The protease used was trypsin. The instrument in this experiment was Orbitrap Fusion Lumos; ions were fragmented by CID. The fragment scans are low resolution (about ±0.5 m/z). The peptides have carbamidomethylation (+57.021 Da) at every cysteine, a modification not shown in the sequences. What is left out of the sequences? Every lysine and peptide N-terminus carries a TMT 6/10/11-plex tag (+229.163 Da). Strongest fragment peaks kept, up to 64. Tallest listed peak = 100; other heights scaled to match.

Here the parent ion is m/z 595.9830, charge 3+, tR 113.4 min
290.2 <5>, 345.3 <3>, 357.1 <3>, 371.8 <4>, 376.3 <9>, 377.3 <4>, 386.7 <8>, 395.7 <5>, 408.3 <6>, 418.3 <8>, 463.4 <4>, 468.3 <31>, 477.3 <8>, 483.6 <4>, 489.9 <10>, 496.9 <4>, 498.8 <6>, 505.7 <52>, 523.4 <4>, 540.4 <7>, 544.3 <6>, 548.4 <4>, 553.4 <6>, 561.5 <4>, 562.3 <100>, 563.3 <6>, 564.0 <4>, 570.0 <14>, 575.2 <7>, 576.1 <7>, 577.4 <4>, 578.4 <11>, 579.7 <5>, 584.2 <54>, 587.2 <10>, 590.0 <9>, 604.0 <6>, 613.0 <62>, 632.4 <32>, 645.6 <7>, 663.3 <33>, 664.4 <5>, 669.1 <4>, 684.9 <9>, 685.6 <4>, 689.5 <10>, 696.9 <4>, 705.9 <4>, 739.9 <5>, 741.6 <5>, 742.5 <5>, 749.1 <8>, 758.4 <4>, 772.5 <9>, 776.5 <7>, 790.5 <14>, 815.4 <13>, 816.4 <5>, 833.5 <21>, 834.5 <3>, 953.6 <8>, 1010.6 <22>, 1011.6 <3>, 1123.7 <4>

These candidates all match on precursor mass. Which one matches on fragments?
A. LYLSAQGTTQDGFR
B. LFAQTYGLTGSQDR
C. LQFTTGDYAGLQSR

Final answer: B, LFAQTYGLTGSQDR.

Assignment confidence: 0.99
What each peak is: y5 562.3 | b9^2+ 613.0 | b7^2+ 505.7 | y6 663.3 | b10-18^2+ 632.4 | b7 1010.6 | y8 833.5 | b5 790.5 | y8-18 815.4 | y9-18^2+ 489.9 | b4 689.5 | b11^2+ 684.9 | precursor-18^3+ 590.0 | b5-18 772.5 | y3 418.3 | b6 953.6 | b12^2+ 749.1 | y7 776.5 | y5 isotope 563.3 | y9^2+ 498.8 | y2 290.2 | y6 isotope 664.4 | b3 561.5 | b8 1123.7 | y7-18 758.4 | b7 isotope 1011.6 | y8 isotope 834.5